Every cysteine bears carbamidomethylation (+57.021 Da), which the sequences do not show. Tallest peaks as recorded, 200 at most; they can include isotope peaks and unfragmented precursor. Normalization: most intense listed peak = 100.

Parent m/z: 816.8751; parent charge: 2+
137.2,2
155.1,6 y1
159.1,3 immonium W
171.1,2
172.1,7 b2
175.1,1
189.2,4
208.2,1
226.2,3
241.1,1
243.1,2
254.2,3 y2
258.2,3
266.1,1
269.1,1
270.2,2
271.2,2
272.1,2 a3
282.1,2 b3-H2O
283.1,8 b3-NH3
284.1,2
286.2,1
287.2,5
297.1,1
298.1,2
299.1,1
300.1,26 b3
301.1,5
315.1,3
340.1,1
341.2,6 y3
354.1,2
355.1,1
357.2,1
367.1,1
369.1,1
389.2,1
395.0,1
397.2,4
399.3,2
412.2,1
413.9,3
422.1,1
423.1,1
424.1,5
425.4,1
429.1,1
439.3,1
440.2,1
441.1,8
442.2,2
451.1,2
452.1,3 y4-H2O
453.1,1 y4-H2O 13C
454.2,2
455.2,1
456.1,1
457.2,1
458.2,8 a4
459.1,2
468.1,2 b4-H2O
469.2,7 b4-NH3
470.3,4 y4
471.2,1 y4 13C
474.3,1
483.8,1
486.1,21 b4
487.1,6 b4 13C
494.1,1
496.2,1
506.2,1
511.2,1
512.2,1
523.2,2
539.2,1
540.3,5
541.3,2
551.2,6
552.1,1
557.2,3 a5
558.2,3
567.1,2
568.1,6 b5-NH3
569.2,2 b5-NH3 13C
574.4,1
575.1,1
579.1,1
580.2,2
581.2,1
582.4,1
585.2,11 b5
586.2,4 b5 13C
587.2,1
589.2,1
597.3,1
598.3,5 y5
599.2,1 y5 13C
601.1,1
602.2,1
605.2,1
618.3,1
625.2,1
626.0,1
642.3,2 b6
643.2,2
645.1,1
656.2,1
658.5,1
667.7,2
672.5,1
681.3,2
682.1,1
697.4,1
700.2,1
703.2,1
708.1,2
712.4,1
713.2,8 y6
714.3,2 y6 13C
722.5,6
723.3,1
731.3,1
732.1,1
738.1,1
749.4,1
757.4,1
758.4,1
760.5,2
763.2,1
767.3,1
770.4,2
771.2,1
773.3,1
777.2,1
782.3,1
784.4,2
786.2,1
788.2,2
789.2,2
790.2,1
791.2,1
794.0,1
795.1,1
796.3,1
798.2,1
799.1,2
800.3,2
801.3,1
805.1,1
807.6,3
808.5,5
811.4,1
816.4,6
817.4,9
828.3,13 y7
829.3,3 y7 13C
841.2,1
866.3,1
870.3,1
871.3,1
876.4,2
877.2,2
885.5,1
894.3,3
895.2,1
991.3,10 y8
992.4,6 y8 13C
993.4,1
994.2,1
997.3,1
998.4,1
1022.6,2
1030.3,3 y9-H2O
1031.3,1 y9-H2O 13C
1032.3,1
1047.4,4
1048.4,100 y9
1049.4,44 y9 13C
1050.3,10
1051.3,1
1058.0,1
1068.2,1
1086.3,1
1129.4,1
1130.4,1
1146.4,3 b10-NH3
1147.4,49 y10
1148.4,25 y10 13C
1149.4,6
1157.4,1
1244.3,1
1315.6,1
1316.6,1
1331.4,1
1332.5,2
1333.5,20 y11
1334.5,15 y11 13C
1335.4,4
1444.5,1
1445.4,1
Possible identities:
1) GNQWVGYDDQESVK(+8) | very strong, 99%
Elemental formula: C64[13C]6H101N17[15N]2O26
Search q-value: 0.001
Order taken from the database: G1-N2

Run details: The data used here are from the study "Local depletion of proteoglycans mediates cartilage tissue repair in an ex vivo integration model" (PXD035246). Source species: Sus scrofa domesticus. Proteolytic enzyme: trypsin. Instrument: Orbitrap Fusion Lumos, HCD. Expect fragment mass errors of up to 0.5 m/z.